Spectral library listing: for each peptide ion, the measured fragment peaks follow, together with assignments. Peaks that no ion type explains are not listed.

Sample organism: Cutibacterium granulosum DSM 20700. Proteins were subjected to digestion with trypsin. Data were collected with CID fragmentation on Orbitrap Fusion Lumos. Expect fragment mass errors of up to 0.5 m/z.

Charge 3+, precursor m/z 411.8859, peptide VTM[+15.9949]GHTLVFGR
173.08	25	a2
201.07	30	b2
232.08	8	y2
348.05	8	b3
405.93	87	prec-H2O^3
443.86	20	y8^2
478.34	57	y4
517.49	100	y9^2
567.95	64	y10^2
Confidence: near certain, 99%